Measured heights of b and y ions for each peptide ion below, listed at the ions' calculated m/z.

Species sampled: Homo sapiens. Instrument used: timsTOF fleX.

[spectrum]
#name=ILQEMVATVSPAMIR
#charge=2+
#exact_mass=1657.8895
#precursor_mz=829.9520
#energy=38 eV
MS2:
674.365: 65 [y6]
773.434: 38 [y7]
874.482: 58 [y8]
886.470: 99 [b8]
945.519: 82 [y9]
985.539: 29 [b9]
1044.587: 100 [y10]
1072.571: 36 [b10]
1175.628: 83 [y11]

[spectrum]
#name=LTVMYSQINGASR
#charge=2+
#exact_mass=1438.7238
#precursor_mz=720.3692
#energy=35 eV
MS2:
832.427: 100 [y8]
936.486: 60 [b8]
995.490: 96 [y9]
1126.531: 92 [y10]
1225.599: 92 [y11]

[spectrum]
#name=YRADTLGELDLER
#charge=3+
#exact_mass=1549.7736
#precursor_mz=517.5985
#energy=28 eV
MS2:
506.236: 43 [b4]
831.421: 75 [y7]
906.432: 100 [b8]
944.505: 15 [y8]
1019.516: 80 [b9]
1134.543: 31 [b10]

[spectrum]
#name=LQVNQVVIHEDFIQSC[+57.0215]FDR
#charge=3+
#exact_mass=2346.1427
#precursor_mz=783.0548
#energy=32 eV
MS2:
597.245: 36 [y4]
783.854: 7 [y12^2]
832.444: 20 [b14^2]
833.388: 36 [y13^2]
882.922: 32 [y14^2]
894.541: 11 [b8]
925.420: 28 [y7]
946.952: 39 [y15^2]
1003.973: 48 [y16^2]
1029.509: 30 [b17^2]
1053.507: 100 [y17^2]
1072.488: 23 [y8]
1087.023: 15 [b18^2]
1117.537: 42 [y18^2]

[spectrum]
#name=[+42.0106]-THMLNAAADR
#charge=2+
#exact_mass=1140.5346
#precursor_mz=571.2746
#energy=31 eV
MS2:
617.300: 31 [y6]
730.384: 62 [y7]
852.403: 79 [b8]
861.425: 74 [y8]
967.430: 26 [b9]
998.484: 100 [y9]

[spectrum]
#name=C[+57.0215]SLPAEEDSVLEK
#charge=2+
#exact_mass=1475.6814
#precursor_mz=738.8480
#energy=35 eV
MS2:
787.329: 13 [b7]
902.356: 27 [b8]
948.452: 33 [y8]
1019.489: 100 [y9]
1088.456: 34 [b10]
1116.542: 56 [y10]
1201.541: 11 [b11]

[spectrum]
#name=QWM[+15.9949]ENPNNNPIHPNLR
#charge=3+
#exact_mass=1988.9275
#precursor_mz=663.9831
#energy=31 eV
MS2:
846.494: 59 [y7]
916.362: 66 [b7]
931.442: 100 [y15^2]
960.537: 47 [y8]
1074.580: 18 [y9]